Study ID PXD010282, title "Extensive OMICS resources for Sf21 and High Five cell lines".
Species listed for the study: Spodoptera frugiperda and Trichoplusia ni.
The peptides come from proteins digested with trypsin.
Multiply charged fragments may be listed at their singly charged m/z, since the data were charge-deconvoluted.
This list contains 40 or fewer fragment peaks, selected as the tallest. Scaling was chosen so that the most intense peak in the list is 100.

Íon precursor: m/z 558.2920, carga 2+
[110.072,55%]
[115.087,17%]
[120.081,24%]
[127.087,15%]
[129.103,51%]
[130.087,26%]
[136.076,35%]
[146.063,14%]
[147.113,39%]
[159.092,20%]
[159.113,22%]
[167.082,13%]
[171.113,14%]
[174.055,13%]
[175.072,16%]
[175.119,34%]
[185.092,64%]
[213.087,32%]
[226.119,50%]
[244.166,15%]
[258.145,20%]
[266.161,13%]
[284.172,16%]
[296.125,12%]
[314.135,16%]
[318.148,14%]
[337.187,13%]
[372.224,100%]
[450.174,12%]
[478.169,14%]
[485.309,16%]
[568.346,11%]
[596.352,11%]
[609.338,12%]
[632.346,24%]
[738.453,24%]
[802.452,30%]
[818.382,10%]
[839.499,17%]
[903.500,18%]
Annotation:
- y1 +K, 147.113
- y3 +PQ, 372.224
- y4 +L, 485.309
- y5 +M[Oxidation], 632.346
- y7 +GI, 802.452
- y8 +T, 903.500
- b2 +DP, 213.087
- b3 +T, 314.135
- y1-H2O, 129.103
- y1-NH3, 130.087
- y2-NH3, 258.145
- y5-CH4SO, 568.346
- y7-CH4SO, 738.453
- y8-CH4SO, 839.499
- b3-H2O, 296.125
- a2, 185.092
- internal GI, 171.113
- internal PQ, 226.119
- internal GIM[Oxidation], 318.148
Match: DPTGIM[Oxidation]LPQK
Reliability: 0.99
Next best: n/a
Molecular formula: C48H82N12O16S
Order not fixed by the main ion series: D1-P2, G4-I5, P8-Q9